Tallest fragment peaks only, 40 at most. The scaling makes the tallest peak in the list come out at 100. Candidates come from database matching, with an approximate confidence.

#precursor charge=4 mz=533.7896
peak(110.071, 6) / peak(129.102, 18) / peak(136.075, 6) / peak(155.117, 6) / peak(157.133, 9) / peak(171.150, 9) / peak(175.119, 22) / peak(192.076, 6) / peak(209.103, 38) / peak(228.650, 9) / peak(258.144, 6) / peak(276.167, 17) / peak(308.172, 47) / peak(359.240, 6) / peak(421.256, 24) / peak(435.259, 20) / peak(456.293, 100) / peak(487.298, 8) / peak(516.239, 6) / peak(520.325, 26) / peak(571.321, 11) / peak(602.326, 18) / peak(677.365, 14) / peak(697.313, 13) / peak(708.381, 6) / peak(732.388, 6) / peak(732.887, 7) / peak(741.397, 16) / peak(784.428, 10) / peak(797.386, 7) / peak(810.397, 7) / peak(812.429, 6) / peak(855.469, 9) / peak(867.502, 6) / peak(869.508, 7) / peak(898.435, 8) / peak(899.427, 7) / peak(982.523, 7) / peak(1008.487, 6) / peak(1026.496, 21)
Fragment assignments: 175.119 y1; 359.240 y3; 456.293 y4; 228.650 y4++; 571.321 y5; 982.523 y9; 677.365 y12++; 741.397 y14++; 209.103 b2; 308.172 b3; 421.256 b4; 520.325 b5; 708.381 b7; 732.388 y14-H2O++; 732.887 y14-NH3++; 110.071 immonium H
Candidate peptides:
1. AHVIVMGATNRPNSIDPALR [firm]
PTMs: none
Molecular formula: C91H154N30O27S
Theoretical neutral mass: 2131.1320 Da
Mass error: -1.3 ppm
Matched intensity: 60%
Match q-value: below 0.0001
Stretches of unproven order: A1-H2, T9-R11, P12-I15, A18-L19

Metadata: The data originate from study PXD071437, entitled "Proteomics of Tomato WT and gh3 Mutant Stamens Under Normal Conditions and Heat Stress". Sample organism: Solanum lycopersicum. Experimental condition: strain: Micro-Tom; material: stamens from 10 mm floral buds. Peptides were produced with trypsin as the protease. Tandem mass spectra were obtained on Q Exactive.